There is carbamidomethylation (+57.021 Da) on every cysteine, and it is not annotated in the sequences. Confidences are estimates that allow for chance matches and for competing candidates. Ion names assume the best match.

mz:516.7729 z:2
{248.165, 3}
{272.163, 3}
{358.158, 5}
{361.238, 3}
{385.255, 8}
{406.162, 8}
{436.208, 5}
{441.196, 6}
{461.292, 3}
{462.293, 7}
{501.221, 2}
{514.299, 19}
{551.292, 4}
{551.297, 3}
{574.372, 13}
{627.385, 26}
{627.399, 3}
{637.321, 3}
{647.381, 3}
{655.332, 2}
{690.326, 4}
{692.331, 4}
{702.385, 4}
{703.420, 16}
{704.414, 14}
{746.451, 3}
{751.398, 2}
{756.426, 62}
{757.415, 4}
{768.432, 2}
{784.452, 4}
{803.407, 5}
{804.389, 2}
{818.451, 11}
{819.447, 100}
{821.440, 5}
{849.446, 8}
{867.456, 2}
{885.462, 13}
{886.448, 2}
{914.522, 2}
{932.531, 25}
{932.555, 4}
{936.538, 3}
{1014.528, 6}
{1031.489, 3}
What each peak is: 385.255 is y3, 514.299 is y4, 627.385 is y5, 756.426 is y6, 885.462 is y7, 406.162 is b3, 867.456 is y7-H2O, 501.221 is int(EELE)
Hits: {"FEELEIPR": 0.99}
Mods: none
Molecular formula: C47H73N11O15
Calculated mass: 1031.5288 Da
Mass error: +2.4 ppm
Intensity explained: 32%
Bonds covered: 5 of 7
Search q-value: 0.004
Measured neutral mass: 1031.531 Da

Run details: Enzyme used for proteolysis: trypsin. These spectra were measured on timsTOF HT.